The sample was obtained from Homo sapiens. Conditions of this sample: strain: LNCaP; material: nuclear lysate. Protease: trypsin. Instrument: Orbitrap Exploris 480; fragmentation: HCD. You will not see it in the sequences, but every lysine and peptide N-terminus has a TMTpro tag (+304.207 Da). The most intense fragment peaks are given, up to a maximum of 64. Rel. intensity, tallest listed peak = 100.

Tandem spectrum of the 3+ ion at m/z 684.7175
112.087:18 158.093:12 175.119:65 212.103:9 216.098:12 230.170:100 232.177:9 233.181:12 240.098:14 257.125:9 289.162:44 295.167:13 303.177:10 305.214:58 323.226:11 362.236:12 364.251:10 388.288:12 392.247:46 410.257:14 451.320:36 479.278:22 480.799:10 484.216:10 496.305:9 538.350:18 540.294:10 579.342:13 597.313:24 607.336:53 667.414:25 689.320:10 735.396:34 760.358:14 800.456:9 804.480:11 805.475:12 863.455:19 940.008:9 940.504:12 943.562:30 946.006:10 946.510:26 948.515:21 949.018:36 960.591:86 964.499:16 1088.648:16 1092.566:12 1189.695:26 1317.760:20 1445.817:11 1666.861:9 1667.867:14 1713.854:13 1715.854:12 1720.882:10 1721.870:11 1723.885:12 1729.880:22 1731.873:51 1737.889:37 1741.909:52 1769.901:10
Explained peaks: y1 = 175.12, y2 = 303.18, y5 = 960.59, y5++ = 480.80, y6 = 1088.65, y7 = 1189.70, y8 = 1317.76, y9 = 1445.82, b1 = 392.25, b2 = 479.28, b3 = 607.34, b4 = 735.40, b5 = 863.46, b6 = 964.50, b7 = 1092.57, y1-NH3 = 158.09, y5-NH3 = 943.56, a1 = 364.25, a3 = 579.34, immonium R-NH3 = 112.09, tag ion = 305.21
First choice: SSQQQTQPQKQR, probability 99%
PTMs: only the fixed ones | Chemical formula: C73[13C]14H148N24[15N]4O28 | Calculated mass: 2051.1369 Da | Mass error: -3.0 ppm | Protein's organism: Homo sapiens | Measured neutral mass: 2051.131 Da | Residues whose order the peaks leave open: P8-K10